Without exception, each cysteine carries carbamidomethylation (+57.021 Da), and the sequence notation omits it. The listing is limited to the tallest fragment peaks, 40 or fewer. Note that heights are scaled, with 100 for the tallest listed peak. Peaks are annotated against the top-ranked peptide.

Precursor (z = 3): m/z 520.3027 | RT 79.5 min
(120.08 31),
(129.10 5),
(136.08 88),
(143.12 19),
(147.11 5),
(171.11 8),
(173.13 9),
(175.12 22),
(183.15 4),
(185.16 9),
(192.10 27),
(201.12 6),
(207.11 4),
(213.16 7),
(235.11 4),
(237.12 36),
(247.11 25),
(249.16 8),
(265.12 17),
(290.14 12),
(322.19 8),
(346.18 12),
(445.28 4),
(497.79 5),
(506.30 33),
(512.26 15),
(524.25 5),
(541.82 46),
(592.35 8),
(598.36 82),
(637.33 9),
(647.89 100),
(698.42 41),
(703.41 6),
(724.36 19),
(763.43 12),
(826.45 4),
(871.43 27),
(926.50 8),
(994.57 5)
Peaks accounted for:
- y11(2+), 647.89
- Y immonium, 136.08
- y10(2+), 598.36
- y9(2+), 541.82
- y12(2+), 698.42
- a2, 237.12
- y8(2+), 506.30
- b2-18, 247.11
- y1, 175.12
- b2, 265.12
- y2, 290.14
- b3-18, 346.18
- internal VL-28, 185.16
- internal TV-28, 173.13
- internal VL, 213.16
- internal TV, 201.12
- y8-17, 994.57
- y8-17(2+), 497.79
Candidates:
  YTVLAPILLREDR - 99%
Modified residues: none | Formula: C71H119N19O20 | Mass error: -1.0 ppm | Cleavages seen: 7 of 12
Another precursor seems to contribute: AVFSLSDFR/2 at m/z 521.27, with b2 171.11, y2 322.19, y4 524.25, y5 637.33, y6 724.36, y7 871.43

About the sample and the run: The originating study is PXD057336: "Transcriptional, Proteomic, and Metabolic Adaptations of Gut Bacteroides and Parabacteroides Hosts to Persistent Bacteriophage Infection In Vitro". Proteolysis: trypsin. Measured on Orbitrap Exploris 480 (HCD).